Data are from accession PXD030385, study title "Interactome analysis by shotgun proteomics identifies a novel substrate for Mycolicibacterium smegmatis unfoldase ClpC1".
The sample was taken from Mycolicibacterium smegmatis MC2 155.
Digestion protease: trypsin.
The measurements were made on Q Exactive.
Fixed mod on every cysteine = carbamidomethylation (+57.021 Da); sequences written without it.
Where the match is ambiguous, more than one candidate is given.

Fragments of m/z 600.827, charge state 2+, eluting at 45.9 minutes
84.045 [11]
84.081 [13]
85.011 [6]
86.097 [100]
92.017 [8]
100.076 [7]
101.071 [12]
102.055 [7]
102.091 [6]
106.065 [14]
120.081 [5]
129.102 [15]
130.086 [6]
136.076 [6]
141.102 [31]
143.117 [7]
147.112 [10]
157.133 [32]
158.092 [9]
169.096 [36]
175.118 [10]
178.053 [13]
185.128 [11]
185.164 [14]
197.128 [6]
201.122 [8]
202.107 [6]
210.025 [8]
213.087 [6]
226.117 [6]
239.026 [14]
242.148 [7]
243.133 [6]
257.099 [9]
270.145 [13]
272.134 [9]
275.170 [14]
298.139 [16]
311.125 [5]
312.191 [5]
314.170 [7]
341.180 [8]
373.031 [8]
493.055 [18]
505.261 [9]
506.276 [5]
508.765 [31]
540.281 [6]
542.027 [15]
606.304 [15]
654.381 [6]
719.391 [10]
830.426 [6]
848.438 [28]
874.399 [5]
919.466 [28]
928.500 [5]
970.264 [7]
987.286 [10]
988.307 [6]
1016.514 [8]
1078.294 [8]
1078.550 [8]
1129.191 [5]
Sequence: ALPAELTTEGAK - confident, 99%
Mods: none
Elemental formula: C52H89N13O19
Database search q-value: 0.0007
Identified fragments: 84.045 immonium E-H2O, 84.081 immonium K-NH3, 86.097 immonium L/I, 102.055 immonium E, 129.102 y1-H2O, 130.086 y1-NH3, 141.102 internal-PA-CO, 147.112 y1, 157.133 a2, 169.096 internal-PA, 185.128 b2, 201.122 y2-NH3, 243.133 internal-EL, 275.170 y3, 298.139 internal-PAE, 314.170 internal-AEL, 505.261 y5, 508.765 y10^2, 606.304 y6, 719.391 y7, 830.426 y8-H2O, 848.438 y8, 919.466 y9, 1016.514 y10